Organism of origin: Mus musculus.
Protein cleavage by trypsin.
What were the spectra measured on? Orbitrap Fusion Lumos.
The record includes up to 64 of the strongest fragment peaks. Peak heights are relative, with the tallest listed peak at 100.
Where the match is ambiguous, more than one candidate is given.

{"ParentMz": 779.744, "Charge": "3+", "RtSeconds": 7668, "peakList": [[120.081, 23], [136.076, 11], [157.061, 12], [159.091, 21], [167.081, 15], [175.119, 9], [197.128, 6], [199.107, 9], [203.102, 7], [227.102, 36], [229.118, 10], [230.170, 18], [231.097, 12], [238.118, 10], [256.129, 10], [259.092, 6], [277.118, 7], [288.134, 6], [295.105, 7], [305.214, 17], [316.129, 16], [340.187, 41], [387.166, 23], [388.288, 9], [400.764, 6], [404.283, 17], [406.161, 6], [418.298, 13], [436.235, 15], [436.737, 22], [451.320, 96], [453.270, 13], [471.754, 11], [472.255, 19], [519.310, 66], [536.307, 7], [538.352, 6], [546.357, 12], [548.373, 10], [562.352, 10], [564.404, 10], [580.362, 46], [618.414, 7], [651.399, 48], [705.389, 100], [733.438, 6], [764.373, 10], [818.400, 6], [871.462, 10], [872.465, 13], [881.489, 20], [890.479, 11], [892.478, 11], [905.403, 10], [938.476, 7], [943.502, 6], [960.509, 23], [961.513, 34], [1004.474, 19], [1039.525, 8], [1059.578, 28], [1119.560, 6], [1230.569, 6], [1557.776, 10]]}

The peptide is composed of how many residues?
The peptide has 17 residues.

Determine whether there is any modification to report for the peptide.
Yes, the peptide has a TMTpro tag on K17.

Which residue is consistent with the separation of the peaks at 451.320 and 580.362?
With a residue mass of 129.043, glutamate (E) matches the gap of 129.042.

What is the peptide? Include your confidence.
1. WEALFEEVPELLTEAEK[TMTpro] (confidence 99%)

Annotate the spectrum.
120.081 (imm. F); 159.091 (imm. W); 288.134 (a2); 305.214 (cleaved tag); 316.129 (b2); 340.187 (int. PEL); 387.166 (b3); 406.161 (int. FEE); 451.320 (y1); 453.270 (int. PELL); 562.352 (y2-H2O); 580.362 (y2); 651.399 (y3); 881.489 (y5); 905.403 (b7); 1004.474 (b8); 1230.569 (b10); 1557.776 (b13)

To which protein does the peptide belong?
Bifunctional purine biosynthesis protein ATIC (Atic, Q9CWJ9), residues 508 to 524.

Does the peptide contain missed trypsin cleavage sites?
There are none.

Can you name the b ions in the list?
b2, b3, b7, b8, b10 and b13.

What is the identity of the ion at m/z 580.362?
m/z 580.362 is y2: the last 2 residues (EK), charge 1+.